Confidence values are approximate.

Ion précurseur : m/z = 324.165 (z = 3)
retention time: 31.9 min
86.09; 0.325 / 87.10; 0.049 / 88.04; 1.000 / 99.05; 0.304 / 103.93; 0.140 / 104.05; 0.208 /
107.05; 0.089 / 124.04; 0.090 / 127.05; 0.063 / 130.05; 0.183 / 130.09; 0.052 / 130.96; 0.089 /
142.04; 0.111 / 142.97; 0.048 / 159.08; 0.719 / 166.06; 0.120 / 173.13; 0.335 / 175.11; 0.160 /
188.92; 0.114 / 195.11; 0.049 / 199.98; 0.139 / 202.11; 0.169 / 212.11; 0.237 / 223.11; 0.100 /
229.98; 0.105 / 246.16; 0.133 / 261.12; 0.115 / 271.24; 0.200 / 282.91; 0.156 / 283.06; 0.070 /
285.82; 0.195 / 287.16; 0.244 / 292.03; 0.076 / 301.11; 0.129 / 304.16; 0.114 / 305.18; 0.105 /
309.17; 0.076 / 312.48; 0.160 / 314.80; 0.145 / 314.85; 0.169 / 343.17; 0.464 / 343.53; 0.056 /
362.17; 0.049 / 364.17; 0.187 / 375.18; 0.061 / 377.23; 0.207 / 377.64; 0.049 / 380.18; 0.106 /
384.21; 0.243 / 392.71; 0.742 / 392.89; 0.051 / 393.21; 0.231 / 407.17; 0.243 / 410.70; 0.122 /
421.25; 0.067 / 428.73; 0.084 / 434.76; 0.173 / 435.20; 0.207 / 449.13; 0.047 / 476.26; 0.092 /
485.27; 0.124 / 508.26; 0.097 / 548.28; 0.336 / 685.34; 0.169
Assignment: DAVHLMER (confidence 99%)
Modified residues: none
Formula: C40H67N13O13S
Bond coverage: 5 of 7
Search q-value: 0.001
Stretches of unproven order: D1-A2, E7-R8
Assigned peaks: 86.09 imm. L/I | 87.10 imm. L/I iso1 | 88.04 a1 | 104.05 imm. M | 159.08 a2 | 304.16 y2 | 343.17 y5++ | 392.71 y6++ | 435.20 y3 | 548.28 y4 | 685.34 y5

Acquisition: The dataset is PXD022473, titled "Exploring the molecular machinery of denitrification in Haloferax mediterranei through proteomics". The sample derives from Haloferax mediterranei ATCC 33500. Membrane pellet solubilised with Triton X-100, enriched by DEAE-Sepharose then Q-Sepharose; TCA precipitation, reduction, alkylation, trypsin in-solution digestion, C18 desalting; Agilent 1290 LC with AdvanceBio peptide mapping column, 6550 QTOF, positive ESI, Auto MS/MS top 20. Recorded for this sample: strain: R-4 (ATCC 33500); material: membrane fraction (detergent micelles); genotype: wild type; treatment: anaerobic with 50 mM nitrate (denitrifying); time: 6 days anaerobic incubation; medium: 20% salt water with 0.5% yeast extract; extract: Triton X-100 solubilised membrane proteins; method: reversed-phase peptide LC, positive ESI QTOF, Auto MS/MS. Enzymatic digestion was performed using trypsin. Fragmentation = CID.